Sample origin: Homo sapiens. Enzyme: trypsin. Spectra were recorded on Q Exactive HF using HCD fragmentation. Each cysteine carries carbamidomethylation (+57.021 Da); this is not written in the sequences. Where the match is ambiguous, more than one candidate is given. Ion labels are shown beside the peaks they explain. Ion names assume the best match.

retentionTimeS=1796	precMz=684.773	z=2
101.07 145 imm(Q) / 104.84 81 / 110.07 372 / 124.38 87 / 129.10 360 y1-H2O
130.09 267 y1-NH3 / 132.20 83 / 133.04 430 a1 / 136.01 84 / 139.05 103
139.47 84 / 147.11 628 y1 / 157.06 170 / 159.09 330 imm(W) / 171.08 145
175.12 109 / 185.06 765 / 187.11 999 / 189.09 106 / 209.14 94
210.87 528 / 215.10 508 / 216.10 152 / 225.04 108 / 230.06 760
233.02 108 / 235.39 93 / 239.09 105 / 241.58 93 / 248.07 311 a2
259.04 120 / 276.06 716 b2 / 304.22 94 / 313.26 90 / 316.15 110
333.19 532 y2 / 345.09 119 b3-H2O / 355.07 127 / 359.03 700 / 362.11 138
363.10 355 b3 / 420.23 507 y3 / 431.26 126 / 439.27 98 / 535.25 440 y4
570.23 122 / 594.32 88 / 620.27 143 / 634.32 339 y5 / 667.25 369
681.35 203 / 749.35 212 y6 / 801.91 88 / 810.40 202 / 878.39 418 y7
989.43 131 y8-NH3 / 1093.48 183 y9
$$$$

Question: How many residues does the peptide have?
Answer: It has 11 residues.

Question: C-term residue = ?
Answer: K, that is, lysine.

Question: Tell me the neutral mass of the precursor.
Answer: By the relation M = (m/z − 1.00728) × 2, M is 1367.531 Da.

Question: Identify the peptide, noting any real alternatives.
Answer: CDSQEDVDSWK
Estimated probability: 0.99
Not ruled out: none

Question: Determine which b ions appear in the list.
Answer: b2 and b3.

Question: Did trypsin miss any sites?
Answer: No.

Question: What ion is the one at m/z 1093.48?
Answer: m/z 1093.48, ion y9, the last 9 residues (SQEDVDSWK), charge 1+.

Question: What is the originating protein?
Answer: Dynamin-2 (DNM2, P50570), residues 607 to 617 (shared; other genes: 1).